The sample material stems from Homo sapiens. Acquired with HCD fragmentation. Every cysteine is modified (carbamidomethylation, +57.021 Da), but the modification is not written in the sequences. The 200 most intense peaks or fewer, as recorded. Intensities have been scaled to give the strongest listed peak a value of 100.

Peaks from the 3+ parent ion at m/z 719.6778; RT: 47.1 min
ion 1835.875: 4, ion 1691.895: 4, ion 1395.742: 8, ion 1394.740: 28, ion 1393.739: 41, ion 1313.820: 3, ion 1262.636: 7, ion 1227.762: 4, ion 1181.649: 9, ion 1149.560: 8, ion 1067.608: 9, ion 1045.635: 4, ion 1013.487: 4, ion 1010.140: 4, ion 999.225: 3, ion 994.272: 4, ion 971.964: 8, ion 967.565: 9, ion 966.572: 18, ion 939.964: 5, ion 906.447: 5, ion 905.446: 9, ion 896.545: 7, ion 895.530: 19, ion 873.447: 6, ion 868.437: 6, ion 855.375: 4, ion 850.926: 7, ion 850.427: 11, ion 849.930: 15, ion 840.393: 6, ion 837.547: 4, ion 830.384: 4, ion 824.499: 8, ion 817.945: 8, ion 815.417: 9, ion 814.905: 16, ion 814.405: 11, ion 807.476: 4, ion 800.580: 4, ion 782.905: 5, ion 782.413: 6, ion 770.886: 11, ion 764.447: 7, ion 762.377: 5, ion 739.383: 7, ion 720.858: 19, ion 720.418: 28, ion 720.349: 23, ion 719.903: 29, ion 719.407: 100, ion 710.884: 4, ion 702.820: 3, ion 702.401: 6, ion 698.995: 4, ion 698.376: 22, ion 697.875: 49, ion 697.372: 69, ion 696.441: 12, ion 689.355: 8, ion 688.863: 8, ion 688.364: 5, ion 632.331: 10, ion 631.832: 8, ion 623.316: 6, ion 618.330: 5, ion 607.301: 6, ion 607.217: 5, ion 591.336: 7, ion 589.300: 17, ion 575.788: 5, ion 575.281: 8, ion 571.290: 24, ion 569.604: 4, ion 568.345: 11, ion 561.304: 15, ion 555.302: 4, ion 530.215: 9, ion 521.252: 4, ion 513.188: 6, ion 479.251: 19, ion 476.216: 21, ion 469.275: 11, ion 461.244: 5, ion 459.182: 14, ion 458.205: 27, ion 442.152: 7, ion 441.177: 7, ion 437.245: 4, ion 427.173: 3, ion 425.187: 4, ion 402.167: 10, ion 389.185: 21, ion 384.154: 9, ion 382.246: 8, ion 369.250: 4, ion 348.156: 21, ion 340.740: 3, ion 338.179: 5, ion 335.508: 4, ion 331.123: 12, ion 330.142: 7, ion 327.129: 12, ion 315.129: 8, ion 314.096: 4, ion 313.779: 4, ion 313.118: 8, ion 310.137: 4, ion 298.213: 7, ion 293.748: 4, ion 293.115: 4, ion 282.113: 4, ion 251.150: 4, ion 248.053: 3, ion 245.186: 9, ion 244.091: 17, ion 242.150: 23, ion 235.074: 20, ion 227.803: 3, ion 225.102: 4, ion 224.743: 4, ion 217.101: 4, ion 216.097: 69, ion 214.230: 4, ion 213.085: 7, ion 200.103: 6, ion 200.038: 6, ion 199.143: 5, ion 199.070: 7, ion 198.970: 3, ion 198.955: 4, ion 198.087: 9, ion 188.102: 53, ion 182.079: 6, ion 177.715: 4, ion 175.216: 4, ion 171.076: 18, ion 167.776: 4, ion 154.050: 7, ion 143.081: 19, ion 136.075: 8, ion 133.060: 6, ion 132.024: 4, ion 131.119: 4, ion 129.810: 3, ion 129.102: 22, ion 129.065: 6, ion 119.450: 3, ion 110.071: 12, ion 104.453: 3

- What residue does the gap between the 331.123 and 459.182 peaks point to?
  The step is 128.059; glutamine (Q) has residue mass 128.059 and matches it.

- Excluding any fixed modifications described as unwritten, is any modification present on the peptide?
  Yes. Modification list: oxidation on M7.

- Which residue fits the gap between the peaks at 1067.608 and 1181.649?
  The observed gap, 114.041, agrees with the residue mass of asparagine (N), 114.043.

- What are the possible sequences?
  NTDQASM(ox)PDNTAAQKVSHLL
Estimated probability: 99%
Other candidates: none

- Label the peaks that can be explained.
  immonium H (110.07) | internal AA (143.08) | a(2) (188.10) | b(2)-H2O (198.09) | b(2)-NH3 (199.07) | internal QA (200.10) | internal PD (213.09) | b(2) (216.10) | b(2) 13C (217.10) | internal SM(ox) (235.07) | internal DQ (244.09) | y(2) (245.19) | internal HL (251.15) | b(3)-H2O (313.12) | b(3)-NH3 (314.10) | internal DQA (315.13) | internal PDN (327.13) | b(3) (331.12) | internal SHL (338.18) | y(3) (382.25) | b(4)-H2O (441.18) | b(4)-NH3 (442.15) | b(4) (459.18) | y(4) (469.28) | b(5)-NH3 (513.19) | b(5) (530.22) | y(5) (568.35) | y(11)++ (591.34) | y(13)-H2O++ (688.36) | y(13)-NH3++ (688.86) | y(6) (696.44) | y(13)++ (697.37) | y(13)++ 13C (697.88) | y(13)++ 13C2 (698.38) | y(14)-NH3++ (762.38) | y(14)++ (770.89) | y(15)-CH4SO++ (782.41) | y(7)-NH3 (807.48) | y(15)++ (814.41) | y(15)++ 13C (814.91) | y(7) (824.50) | y(16)++ (849.93) | y(16)++ 13C (850.43) | y(16)++ 13C2 (850.93) | y(8) (895.53) | y(17)-NH3++ (905.45) | y(9) (966.57) | y(19)-NH3++ (1013.49) | y(10) (1067.61) | y(11) (1181.65) | y(13) (1393.74) | y(13) 13C (1394.74) | y(13) 13C2 (1395.74)